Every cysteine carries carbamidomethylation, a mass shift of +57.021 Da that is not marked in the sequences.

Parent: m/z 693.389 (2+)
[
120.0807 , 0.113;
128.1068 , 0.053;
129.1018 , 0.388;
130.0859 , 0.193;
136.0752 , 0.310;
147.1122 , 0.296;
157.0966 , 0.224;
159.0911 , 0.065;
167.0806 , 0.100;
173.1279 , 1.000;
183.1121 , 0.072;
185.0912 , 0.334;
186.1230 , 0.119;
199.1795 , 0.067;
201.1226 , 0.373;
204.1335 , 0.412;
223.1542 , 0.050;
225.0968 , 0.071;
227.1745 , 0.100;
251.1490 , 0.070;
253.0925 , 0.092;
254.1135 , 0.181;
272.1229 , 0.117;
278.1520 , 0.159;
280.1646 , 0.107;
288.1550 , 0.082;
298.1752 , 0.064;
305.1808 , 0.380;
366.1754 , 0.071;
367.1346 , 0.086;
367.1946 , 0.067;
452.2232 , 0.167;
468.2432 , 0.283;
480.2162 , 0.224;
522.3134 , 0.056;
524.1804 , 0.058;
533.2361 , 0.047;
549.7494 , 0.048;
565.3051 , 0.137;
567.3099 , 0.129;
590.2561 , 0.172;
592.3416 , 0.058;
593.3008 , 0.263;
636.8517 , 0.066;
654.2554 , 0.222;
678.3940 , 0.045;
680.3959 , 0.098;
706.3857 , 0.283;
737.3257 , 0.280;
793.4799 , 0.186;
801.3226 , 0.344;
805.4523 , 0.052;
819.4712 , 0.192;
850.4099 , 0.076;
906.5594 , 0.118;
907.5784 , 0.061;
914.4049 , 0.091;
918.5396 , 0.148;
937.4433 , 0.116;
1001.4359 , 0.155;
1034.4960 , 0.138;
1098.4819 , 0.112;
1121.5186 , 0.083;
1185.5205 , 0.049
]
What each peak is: 147.1122 -> y1 +K; 204.1335 -> y2 +G; 305.1808 -> y3 +T; 468.2432 -> y4 +Y; 567.3099 -> y5 +V; 680.3959 -> y6 +L; 793.4799 -> y7 +L; 906.5594 -> y8 +L; 522.3134 -> y9++ +H; 636.8517 -> y11++ +ND; 480.2162 -> b4; 593.3008 -> b5 +L; 706.3857 -> b6 +L; 819.4712 -> b7 +L; 918.5396 -> b8 +V; 129.1018 -> y1-H2O; 130.0859 -> y1-NH3; 186.1230 -> y2-H2O; 288.1550 -> y3-NH3; 452.2232 -> a4; 565.3051 -> a5; 678.3940 -> a6; 366.1754 -> internal-DHL; 367.1346 -> internal-NDH; 136.0752 -> Imm-Y
Sequence: INDHLLLVYTGK
Chance of being right: 99%
Lower-ranked matches: -
PTMs: none
Order taken from the database: N2-D3

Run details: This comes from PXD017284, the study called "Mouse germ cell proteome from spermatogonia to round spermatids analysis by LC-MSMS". organism=Mus musculus. Sample conditions: material: male germ cells; fraction: fraction 4. Digestion enzyme: trypsin. Measured on Q Exactive HF (HCD).